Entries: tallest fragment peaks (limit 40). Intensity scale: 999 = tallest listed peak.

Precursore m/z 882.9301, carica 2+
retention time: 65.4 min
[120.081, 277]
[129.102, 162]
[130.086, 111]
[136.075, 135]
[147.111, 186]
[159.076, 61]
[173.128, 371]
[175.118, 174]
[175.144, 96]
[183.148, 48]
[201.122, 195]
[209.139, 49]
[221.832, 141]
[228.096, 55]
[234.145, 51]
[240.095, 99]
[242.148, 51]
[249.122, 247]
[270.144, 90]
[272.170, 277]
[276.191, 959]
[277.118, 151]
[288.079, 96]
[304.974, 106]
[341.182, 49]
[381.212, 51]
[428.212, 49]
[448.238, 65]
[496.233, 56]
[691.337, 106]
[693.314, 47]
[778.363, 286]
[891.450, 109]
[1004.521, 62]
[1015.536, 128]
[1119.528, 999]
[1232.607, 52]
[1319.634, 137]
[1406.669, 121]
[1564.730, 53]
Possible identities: {"TVSASSLPSLEEYEPR": "99%"}
Modified residues: none
Molecular formula: C76H121N19O29
Mass error: -6.9 ppm
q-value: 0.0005
Species: Mus musculus
Order not shown by the fragments: T1-V2, S3-A4, P8-E11, E12-E14
Fragment ions: 136.08 [imm(Y)]; 159.08 [internal-SA]; 173.13 [a2]; 175.12 [y1]; 201.12 [b2]; 270.14 [b3-H2O]; 272.17 [y2]; 341.18 [b4-H2O]; 428.21 [b5-H2O]; 693.31 [y5]; 1119.53 [y9]; 1232.61 [y10]; 1319.63 [y11]; 1406.67 [y12]; 1564.73 [y14]

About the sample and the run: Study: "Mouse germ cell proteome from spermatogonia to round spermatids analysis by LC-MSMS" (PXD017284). Species of origin: Mus musculus. Sample conditions: material: male germ cells; fraction: fraction 1. Digestion was done with trypsin. Instrument and fragmentation method: Q Exactive HF, HCD.